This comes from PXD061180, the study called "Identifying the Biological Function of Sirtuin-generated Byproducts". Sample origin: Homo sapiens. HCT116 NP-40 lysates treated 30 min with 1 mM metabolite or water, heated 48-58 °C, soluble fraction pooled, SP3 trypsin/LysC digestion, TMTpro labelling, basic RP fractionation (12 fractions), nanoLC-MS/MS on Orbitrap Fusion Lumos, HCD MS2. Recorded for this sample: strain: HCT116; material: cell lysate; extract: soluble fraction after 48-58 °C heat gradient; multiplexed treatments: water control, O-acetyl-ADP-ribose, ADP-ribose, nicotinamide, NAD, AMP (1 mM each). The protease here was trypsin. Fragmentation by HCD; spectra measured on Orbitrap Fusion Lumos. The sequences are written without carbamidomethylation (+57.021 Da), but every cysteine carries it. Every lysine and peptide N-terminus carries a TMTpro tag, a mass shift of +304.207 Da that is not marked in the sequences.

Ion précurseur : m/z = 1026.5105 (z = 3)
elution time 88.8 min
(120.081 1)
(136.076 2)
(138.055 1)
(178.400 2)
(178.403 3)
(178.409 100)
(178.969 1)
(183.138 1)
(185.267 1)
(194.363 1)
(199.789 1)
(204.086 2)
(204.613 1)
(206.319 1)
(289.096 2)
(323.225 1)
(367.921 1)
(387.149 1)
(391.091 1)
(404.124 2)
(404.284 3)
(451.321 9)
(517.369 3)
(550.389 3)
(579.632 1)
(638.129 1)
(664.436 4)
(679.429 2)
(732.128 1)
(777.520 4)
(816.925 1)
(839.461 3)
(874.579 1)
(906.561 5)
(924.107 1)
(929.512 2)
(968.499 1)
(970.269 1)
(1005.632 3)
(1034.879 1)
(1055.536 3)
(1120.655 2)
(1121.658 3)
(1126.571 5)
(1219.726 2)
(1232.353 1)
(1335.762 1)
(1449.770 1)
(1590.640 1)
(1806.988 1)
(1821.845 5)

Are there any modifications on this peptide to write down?
No, there is none to report.

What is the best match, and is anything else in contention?
VIFLEVDVDDCQDVASECEVK, probability 0.99

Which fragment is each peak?
451.32 y(1) | 906.56 b(5) | 1126.57 y(7) | 777.52 b(4) | 664.44 b(3) | 550.39 y(2) | 839.46 y(4) | 1055.54 y(6) | 1005.63 b(6) | 404.28 b(1) | 1121.66 b(7) iso1 | 517.37 b(2) | 404.12 int DCQ | 1120.66 b(7) | 679.43 y(3) | 1219.73 b(8) | 968.50 y(5) | 120.08 Imm-F | 391.09 int DDC | 1449.77 b(10)

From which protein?
Thioredoxin (TXN, P10599), residues 52 to 72.